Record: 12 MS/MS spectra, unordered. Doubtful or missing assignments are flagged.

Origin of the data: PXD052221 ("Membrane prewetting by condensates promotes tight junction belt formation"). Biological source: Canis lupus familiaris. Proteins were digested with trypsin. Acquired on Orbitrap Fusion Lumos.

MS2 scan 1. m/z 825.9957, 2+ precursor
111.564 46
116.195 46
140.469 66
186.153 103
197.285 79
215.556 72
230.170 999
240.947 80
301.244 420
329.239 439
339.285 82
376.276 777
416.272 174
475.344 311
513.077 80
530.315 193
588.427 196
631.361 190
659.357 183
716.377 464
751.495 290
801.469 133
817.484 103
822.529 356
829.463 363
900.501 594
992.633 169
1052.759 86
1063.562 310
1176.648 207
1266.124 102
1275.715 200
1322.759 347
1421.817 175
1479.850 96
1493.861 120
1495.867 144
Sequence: (+229.16)-VSNEGIAYLVK(+229.16)
Match confidence: 99%
Elemental formula: C70[13C]8H129N15[15N]2O21
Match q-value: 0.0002
Annotation: 230.170 -> intact tag; 301.244 -> a1; 329.239 -> b1; 376.276 -> y1; 416.272 -> b2; 475.344 -> y2; 530.315 -> b3; 588.427 -> y3; 631.361 -> a4; 659.357 -> b4; 716.377 -> b5; 751.495 -> y4; 801.469 -> a6; 817.484 -> parent-NH3++; 822.529 -> y5; 829.463 -> b6; 900.501 -> b7; 992.633 -> y7; 1063.562 -> b8; 1176.648 -> b9; 1275.715 -> b10; 1322.759 -> y10

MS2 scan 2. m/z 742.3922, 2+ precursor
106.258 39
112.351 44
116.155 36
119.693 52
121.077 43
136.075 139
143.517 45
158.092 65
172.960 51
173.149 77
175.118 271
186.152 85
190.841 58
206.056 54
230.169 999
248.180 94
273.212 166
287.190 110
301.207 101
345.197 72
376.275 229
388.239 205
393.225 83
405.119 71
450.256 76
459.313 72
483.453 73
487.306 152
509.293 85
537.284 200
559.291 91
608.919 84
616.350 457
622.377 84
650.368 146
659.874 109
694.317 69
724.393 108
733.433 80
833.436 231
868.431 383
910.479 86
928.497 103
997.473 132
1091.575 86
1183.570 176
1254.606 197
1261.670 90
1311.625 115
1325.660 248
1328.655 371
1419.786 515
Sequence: (+229.16)-ASVEPQSYAFR
Match confidence: 90%
Elemental formula: C64[13C]4H103N16[15N]O20
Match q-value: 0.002
Annotation: 136.075 -> imm(Y); 158.092 -> y1-NH3; 175.118 -> y1; 230.169 -> intact tag; 273.212 -> a1; 301.207 -> b1; 388.239 -> b2; 393.225 -> y3; 459.313 -> a3; 487.306 -> b3; 616.350 -> b4; 694.317 -> int. PQSYAF; 868.431 -> y7; 910.479 -> b7-H2O; 928.497 -> b7; 997.473 -> y8; 1091.575 -> b8; 1183.570 -> y10

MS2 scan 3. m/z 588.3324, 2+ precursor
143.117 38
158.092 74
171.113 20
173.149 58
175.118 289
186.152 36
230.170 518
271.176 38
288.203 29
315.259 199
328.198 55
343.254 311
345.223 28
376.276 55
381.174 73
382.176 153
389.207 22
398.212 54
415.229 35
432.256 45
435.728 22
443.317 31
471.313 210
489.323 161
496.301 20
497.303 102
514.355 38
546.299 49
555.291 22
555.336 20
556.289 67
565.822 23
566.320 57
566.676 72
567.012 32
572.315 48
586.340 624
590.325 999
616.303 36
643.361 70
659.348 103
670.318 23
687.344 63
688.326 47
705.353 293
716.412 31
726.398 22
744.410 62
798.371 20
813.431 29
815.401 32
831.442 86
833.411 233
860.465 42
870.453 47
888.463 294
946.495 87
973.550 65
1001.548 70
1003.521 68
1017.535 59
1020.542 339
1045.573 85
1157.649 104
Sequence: (+229.16)-TPSATGSGIR
Match confidence: 30%
Lower-ranked matches: (+229.16)-LQSASPSTR (10%); (+229.16)-TPSATSGGIR (10%)
Annotation under the best match: 143.117 -> int. GI-CO; 158.092 -> y1-NH3; 171.113 -> int. GI; 175.118 -> y1; 230.170 -> intact tag; 271.176 -> y2-NH3; 288.203 -> y2; 328.198 -> y3-NH3; 345.223 -> y3; 415.229 -> y4-NH3; 432.256 -> y4; 572.315 -> y6-H2O; 586.340 -> b4; 590.325 -> y6; 716.412 -> a6; 726.398 -> b6-H2O; 744.410 -> b6; 813.431 -> b7-H2O; 831.442 -> b7; 860.465 -> a8; 870.453 -> b8-H2O; 888.463 -> b8; 973.550 -> a9; 1001.548 -> b9

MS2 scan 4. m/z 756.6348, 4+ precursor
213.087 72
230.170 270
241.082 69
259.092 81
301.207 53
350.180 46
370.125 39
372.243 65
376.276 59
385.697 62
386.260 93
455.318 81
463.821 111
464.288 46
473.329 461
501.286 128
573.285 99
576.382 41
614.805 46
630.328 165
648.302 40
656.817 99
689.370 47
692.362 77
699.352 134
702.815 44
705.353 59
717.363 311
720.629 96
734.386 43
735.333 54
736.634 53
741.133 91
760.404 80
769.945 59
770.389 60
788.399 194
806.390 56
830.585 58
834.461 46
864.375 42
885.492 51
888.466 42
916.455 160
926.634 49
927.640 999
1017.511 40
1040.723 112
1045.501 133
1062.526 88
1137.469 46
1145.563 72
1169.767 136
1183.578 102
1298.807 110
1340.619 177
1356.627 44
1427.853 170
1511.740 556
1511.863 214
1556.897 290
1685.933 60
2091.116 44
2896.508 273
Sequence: no confident match

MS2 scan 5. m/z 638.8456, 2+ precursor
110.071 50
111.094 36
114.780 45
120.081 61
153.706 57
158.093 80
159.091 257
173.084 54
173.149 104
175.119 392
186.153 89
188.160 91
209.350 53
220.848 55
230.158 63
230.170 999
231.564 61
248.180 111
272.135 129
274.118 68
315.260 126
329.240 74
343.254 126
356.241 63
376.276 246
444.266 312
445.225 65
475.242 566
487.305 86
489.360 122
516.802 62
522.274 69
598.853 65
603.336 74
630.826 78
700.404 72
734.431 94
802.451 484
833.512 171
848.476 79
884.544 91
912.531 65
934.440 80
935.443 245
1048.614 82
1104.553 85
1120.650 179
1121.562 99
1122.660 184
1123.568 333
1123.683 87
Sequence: (+229.16)-LGSSLDWNR
Match confidence: 25%
Annotation: 158.093 -> y1-NH3; 159.091 -> imm(W); 175.119 -> y1; 230.170 -> intact tag; 272.135 -> y2-NH3; 315.260 -> a1; 343.254 -> b1; 475.242 -> y3; 487.305 -> b3; 802.451 -> b6; 934.440 -> y8

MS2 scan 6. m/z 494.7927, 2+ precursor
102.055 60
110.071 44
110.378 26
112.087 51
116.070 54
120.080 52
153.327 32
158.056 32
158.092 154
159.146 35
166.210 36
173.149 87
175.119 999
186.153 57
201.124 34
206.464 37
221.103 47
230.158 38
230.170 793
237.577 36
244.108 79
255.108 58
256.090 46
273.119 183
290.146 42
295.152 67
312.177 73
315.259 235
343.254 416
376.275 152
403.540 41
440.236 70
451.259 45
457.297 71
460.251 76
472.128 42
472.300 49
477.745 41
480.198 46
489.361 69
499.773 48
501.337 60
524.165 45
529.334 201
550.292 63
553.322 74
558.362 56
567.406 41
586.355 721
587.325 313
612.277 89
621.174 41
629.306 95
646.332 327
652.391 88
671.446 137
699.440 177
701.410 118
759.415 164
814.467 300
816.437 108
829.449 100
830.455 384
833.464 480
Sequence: not identified

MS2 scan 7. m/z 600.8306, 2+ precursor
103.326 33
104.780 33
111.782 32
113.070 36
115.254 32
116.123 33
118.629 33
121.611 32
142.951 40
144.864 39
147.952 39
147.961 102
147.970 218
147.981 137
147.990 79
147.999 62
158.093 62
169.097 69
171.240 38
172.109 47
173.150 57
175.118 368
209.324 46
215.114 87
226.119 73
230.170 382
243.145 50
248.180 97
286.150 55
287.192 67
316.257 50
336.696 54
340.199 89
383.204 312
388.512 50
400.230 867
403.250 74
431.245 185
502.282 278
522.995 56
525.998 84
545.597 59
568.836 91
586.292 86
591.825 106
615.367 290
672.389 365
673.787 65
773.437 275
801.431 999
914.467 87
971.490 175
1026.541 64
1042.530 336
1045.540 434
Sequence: not identified

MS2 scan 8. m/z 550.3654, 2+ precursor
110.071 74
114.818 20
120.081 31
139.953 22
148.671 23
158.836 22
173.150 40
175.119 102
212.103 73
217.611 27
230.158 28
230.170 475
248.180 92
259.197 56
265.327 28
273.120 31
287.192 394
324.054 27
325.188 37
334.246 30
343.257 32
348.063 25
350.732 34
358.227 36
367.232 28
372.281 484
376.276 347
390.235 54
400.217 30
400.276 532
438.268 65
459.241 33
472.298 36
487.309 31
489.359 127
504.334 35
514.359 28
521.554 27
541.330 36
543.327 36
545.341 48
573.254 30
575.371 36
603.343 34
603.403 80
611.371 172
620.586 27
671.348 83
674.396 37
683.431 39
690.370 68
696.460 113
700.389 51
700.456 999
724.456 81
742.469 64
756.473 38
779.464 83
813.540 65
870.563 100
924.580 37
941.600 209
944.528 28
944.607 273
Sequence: unassigned

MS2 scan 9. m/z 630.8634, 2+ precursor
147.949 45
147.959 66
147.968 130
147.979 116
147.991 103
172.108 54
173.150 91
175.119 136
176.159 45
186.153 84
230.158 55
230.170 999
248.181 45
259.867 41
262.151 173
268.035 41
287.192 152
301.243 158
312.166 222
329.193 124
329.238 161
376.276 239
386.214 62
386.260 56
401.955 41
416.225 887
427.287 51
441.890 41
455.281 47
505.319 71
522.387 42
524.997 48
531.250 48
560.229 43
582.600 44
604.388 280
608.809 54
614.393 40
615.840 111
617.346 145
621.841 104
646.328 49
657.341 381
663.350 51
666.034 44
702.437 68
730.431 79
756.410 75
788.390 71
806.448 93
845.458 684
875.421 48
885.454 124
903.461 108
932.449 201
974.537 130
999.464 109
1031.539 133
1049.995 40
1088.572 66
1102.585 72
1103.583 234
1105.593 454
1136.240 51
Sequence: (+229.16)-GPASDVEK(+229.16)
Match confidence: 55%
Annotation: 230.170 -> intact tag; 287.192 -> b1; 376.276 -> y1; 427.287 -> a3; 455.281 -> b3; 505.319 -> y2; 604.388 -> y3; 657.341 -> b5; 756.410 -> b6; 806.448 -> y5; 885.454 -> b7; 974.537 -> y7

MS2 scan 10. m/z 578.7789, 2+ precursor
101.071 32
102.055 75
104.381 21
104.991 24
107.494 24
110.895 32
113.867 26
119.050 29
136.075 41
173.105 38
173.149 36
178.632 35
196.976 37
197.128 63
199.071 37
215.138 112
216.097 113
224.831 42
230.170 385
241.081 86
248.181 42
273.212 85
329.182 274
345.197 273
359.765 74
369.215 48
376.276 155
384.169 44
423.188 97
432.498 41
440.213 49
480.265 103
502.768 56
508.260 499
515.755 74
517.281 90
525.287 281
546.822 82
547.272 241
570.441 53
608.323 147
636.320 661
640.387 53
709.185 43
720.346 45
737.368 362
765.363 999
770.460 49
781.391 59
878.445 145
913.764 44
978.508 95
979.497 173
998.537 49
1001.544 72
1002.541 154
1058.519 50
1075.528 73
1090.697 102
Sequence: unassigned

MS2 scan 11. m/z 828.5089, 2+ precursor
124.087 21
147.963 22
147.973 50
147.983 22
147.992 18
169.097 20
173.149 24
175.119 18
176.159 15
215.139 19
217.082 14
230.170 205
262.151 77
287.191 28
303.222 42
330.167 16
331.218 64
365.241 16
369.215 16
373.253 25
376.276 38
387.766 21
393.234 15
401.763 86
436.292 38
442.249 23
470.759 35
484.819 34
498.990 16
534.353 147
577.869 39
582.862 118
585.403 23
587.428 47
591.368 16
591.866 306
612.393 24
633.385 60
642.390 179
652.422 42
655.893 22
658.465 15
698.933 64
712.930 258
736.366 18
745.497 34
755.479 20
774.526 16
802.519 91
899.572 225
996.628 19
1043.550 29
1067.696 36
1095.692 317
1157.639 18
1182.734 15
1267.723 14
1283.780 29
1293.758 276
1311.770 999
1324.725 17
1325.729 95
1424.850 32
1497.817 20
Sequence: unidentified

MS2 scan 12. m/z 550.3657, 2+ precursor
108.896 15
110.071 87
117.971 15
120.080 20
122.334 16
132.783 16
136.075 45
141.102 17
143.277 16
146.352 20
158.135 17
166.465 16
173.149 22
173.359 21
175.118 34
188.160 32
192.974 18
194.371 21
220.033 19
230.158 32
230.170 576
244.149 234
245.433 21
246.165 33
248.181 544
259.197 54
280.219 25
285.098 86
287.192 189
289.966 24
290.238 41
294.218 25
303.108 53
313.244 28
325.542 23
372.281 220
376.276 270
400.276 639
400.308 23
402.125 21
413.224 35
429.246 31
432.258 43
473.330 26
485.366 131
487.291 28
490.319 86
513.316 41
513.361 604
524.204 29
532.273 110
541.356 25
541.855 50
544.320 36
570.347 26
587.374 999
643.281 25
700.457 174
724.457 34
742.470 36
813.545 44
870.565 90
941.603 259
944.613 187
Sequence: unknown